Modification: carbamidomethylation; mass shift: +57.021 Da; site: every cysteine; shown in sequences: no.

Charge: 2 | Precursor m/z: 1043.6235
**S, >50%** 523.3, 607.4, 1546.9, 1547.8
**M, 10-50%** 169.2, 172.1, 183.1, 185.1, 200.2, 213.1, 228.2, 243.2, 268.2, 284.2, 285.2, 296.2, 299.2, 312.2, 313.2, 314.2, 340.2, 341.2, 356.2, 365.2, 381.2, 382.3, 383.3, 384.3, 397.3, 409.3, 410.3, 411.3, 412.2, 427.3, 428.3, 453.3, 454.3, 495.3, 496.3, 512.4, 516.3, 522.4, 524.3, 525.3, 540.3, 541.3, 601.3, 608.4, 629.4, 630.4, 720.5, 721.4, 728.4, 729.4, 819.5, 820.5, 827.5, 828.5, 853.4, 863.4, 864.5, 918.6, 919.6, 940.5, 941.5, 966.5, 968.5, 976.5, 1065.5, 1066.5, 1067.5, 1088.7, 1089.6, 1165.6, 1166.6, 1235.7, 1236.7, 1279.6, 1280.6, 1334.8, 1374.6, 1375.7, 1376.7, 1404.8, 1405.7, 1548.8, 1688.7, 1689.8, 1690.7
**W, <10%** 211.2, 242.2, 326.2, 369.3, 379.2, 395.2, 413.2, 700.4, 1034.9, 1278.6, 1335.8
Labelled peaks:
* 172.1 = a2
* 183.1 = b2-NH3
* 200.2 = b2
* 268.2 = y2
* 296.2 = b3-NH3
* 313.2 = b3
* 397.3 = y3
* 409.3 = b4-H2O
* 410.3 = b4-NH3
* 427.3 = b4
* 428.3 = b4 M+1
* 512.4 = a5
* 522.4 = b5-H2O
* 523.3 = b5-NH3
* 524.3 = b5-NH3 M+1
* 540.3 = b5
* 607.4 = y5
* 608.4 = y5 M+1
* 720.5 = y6
* 721.4 = y6 M+1
* 819.5 = y7
* 820.5 = y7 M+1
* 918.6 = y8
* 919.6 = y8 M+1
* 1034.9 = prec-H2O 2+
* 1088.7 = y10
* 1089.6 = y10 M+1
* 1235.7 = y11
* 1236.7 = y11 M+1
* 1334.8 = y12
* 1335.8 = y12 M+1
* 1546.9 = y14
Proposed peptide: QALNLPDVFGLVVLPLELK(+8.01), probability 98%
Formula: C93[13C]6H164N20[15N]2O26
Calculated monoisotopic mass: 2085.2329 Da
Cleavages seen: 13 of 18
Protein match: F-box only protein 7 (FBXO7, Q9Y3I1)
Protein positions: 322-340
Precursor neutral mass: 2085.232 Da
Stretches of unproven order: Q1-A2, P6-D7, G10-L11, P15-L16, L18-K19

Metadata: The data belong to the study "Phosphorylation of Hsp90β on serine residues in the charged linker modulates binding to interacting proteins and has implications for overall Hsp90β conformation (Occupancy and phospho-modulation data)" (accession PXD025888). Taxon: Homo sapiens. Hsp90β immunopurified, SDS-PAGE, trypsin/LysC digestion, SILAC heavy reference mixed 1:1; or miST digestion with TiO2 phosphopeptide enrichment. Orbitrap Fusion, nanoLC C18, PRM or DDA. The data come from Orbitrap Fusion. Fragments were measured at unit resolution, so match them within 0.5 m/z.